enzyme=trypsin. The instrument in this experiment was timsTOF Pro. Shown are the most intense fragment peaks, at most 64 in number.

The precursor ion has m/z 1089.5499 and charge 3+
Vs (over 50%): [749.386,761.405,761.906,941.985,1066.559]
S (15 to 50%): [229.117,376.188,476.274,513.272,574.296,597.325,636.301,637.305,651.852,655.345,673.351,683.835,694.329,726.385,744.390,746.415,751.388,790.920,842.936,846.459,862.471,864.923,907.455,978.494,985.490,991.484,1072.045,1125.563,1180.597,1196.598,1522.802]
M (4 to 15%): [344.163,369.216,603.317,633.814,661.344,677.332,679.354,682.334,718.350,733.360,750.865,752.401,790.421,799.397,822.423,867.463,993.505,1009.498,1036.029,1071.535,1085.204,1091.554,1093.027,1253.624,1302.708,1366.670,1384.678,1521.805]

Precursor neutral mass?
That works out to 3265.628 Da: (m/z − 1.00728) × 3.

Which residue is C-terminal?
Lysine (K)

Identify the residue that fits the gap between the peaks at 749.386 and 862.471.
Subtraction gives 113.085, which matches the residue mass of leucine or isoleucine (L/I) (113.084).

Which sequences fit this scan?
DIFPTVAYAFASTPTYPSGTIGFLIC(cam)SLEK
Estimated probability: 99%

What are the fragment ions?
229.117 -> b(2) | 369.216 -> int. PTVA | 376.188 -> b(3) | 476.274 -> y(4) | 574.296 -> b(5) | 603.317 -> int. PTVAYA | 636.301 -> y(5) | 655.345 -> b(6)-18 | 673.351 -> b(6) | 726.385 -> b(7)-18 | 744.390 -> b(7) | 749.386 -> y(6) | 752.401 -> y(14)-18^2 | 761.405 -> y(14)^2 | 761.906 -> y(14)^2 M+1 | 842.936 -> y(15)^2 | 862.471 -> y(7) | 907.455 -> b(8) | 941.985 -> y(17)^2 | 978.494 -> b(9) | 1036.029 -> y(19)^2 | 1066.559 -> y(9) | 1071.535 -> y(20)^2 | 1072.045 -> y(20)^2 M+1 | 1125.563 -> b(10) | 1180.597 -> y(22)^2 | 1196.598 -> b(11) | 1253.624 -> y(23)-17^2 | 1366.670 -> b(13)-18 | 1384.678 -> b(13) | 1521.805 -> y(14) | 1522.802 -> y(14) M+1

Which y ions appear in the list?
y4, y5, y6, y7, y9, y14, y15, y17, y19, y20 and y22.